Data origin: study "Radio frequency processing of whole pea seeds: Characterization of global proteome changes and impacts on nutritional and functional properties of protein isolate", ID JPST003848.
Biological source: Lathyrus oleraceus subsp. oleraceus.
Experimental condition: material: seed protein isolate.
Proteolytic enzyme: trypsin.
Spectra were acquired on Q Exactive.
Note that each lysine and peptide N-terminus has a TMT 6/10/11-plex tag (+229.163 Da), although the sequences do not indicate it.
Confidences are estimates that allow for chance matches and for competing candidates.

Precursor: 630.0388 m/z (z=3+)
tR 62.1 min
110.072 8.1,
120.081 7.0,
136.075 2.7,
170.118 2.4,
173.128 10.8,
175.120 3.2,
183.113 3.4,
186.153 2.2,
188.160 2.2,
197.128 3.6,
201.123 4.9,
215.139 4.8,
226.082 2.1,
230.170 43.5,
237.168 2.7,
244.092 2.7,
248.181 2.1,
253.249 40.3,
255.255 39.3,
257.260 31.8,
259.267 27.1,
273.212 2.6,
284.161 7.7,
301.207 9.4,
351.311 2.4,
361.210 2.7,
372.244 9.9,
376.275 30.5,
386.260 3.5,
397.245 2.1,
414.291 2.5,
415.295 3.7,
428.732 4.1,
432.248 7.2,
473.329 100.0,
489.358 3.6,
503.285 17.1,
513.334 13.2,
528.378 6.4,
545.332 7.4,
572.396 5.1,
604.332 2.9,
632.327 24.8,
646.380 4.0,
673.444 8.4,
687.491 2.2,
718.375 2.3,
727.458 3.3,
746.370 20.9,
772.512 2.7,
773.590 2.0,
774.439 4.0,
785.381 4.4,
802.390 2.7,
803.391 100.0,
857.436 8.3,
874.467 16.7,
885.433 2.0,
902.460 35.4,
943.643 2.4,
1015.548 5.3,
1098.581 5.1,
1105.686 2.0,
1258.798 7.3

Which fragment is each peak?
{"376.275": "y1 +K", "473.329": "y2 +P", "237.168": "y2(2+)", "572.396": "y3 +V", "673.444": "y4 +T", "772.512": "y5 +V", "301.207": "b1 +A", "372.244": "b2 +A", "503.285": "b3 +M", "632.327": "b4 +E", "746.370": "b5 +N", "803.391": "b6 +G", "902.460": "b7 +V", "1015.548": "b8 +L", "785.381": "b6-18", "885.433": "b7-17", "1098.581": "b9-18", "273.212": "a1", "604.332": "a4", "718.375": "a5", "874.467": "a7", "173.128": "internal TV-28", "183.113": "internal TV-18", "197.128": "internal VP", "201.123": "internal TV", "215.139": "internal LT", "226.082": "internal EN-18", "244.092": "internal EN", "397.245": "internal VTVP", "230.170": "tag ion"}

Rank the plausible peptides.
AAMENGVLTVTVPK (0.99)

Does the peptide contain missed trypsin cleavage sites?
No missed cleavages.

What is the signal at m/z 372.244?
The ion at m/z 372.244 is b2, corresponding to the first 2 residues (AA), charge 1+.